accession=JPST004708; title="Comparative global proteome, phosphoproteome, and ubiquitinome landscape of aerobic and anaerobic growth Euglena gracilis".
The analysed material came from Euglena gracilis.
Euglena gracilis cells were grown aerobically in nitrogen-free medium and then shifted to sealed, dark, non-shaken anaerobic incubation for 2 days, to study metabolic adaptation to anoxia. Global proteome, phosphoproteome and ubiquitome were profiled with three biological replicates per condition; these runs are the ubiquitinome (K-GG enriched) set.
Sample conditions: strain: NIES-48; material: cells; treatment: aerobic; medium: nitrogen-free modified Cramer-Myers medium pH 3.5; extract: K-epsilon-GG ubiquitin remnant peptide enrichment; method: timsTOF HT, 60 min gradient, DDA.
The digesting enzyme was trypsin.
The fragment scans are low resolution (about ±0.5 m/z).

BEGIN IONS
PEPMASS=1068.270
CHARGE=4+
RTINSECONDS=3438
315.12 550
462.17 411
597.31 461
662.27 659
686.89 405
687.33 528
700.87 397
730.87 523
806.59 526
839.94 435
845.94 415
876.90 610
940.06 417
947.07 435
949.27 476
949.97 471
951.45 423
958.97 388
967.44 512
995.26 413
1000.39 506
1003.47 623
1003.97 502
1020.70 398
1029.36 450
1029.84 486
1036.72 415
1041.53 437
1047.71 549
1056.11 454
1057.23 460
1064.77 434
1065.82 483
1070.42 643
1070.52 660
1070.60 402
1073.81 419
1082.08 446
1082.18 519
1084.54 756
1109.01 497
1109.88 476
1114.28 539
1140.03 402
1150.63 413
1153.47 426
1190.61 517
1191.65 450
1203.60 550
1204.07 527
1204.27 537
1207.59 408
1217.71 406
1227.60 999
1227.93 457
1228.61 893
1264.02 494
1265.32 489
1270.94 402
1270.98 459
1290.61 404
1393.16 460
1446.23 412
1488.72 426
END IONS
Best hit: GAWFEAGDSVDGLKLGFIAM(ox)AIAAPTEYWRGHGGFNWQK [strong, 90%]
Mods: oxidation on M20
Chemical formula: C198H281N51O54S
Theoretical neutral mass: 4269.0531 Da
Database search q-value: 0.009
From protein: Chloroplast light-harvesting complex I protein (Lhca4, A8HPC1)
Observed mass: 4269.051 Da
Peak annotations: 315.12 -> b3+, 462.17 -> b4+, 662.27 -> b6+, 1041.53 -> b20++, 1084.54 -> y29+++, 1204.27 -> y21++, 1227.60 -> y34+++